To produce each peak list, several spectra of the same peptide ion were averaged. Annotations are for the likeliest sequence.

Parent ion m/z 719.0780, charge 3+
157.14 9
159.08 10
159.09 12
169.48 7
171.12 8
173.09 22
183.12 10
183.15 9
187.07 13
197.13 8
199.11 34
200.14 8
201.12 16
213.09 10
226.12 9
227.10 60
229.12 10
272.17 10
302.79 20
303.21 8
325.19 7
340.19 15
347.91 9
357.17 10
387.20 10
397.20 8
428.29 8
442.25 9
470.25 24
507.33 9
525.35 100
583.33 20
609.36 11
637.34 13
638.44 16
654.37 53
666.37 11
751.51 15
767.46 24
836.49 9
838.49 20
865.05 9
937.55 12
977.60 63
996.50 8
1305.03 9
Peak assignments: 428.29 is y4; 525.35 is y5; 638.44 is y6; 751.51 is y7; 977.60 is y9; 226.12 is b2; 357.17 is b3; 470.25 is b4; 583.33 is b5; 654.37 is b6; 767.46 is b7; 838.49 is b8; 200.14 is y2-H2O; 201.12 is y2-NH3; 442.25 is a4; 199.11 is PE-CO internal; 227.10 is PE internal; 340.19 is PEI internal
Candidate: (cam)-APMILALANPEPEILPPLAK - fairly confident; alternatively APM(cam)ILALANPEPEILPPLAK - doubtful
The doubt is over which residue is modified.
Mods: carbamidomethylation on the N-terminus | Molecular formula: C100H167N23O27S | Calculated monoisotopic mass: 2154.2122 Da | Bond coverage: 12 of 19 | Taxon: Escherichia coli | Order not fixed by the main ion series: A1-P2, N9-E11, P12-E13, P17-K20

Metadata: Sampled organism(s): Escherichia coli. Fragmentation: HCD.